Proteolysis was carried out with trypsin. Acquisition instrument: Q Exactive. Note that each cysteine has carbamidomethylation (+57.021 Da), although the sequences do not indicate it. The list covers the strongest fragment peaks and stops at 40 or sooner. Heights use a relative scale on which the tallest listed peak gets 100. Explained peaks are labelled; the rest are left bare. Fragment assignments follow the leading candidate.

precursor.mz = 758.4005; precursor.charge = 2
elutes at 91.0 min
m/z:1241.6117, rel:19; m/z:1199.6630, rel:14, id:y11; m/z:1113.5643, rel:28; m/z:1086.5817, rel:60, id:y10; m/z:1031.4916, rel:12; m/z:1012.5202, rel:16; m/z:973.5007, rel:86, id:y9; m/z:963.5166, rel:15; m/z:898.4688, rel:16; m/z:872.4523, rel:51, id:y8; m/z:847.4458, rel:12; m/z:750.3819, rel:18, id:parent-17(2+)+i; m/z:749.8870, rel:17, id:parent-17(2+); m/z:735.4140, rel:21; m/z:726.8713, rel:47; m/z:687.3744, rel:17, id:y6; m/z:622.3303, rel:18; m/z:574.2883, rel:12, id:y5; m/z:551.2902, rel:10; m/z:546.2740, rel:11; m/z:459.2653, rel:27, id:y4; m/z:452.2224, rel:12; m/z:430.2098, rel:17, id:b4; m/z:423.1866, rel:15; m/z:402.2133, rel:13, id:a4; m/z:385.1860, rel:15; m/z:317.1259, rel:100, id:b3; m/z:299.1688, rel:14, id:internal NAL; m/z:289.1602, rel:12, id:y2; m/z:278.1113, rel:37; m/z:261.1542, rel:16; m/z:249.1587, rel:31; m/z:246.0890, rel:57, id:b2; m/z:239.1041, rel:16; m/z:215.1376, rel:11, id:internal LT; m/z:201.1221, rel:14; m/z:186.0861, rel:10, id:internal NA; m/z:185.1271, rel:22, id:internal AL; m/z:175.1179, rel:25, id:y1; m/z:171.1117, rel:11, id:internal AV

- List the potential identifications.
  {"MNALLTGQIDAVNR": 0.99}

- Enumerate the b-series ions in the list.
  b2, b3 and b4.